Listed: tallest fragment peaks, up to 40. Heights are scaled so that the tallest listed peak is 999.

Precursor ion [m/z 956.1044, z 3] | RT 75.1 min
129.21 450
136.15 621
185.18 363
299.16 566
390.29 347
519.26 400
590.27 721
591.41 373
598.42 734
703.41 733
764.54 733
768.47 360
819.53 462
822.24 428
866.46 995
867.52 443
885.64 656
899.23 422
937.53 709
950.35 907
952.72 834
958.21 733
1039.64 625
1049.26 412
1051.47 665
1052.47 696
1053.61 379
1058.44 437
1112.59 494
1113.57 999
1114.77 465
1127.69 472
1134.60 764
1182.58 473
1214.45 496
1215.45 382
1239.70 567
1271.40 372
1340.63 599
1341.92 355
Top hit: YYSDIGKMPAISDQDMNAYLAEQSR
Reliability: fairly high
Modified residues: none | Calculated mass: 2865.2949 Da | Error: -1.2 ppm | Share of listed intensity explained: 35% | From protein: Plexin-A4 (Plxna4, Q80UG2) | Residues: 1813-1837 | Precursor neutral mass: 2865.291 Da | Stretches of unproven order: Y1-D15, Q23-R25
Fragment matches: 390.29: y3 | 519.26: y4 | 590.27: y5 | 703.41: y6 | 866.46: y7 | 937.53: y8 | 1051.47: y9 | 1182.58: y10 | 299.16: a2 | 950.35: precursor-H2O^3+ | 136.15: Imm-Y | 591.41: y5 isotope | 867.52: y7 isotope

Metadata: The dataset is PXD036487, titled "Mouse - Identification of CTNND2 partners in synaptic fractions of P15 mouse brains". Sampled organism(s): Mus musculus. Sample details: strain: Swiss; material: brain synaptic membrane fraction; time: postnatal day 15. The peptides come from proteins digested with trypsin. Fragmentation: HCD; instrument: Orbitrap Fusion. The fragment scans are low resolution (about ±0.5 m/z).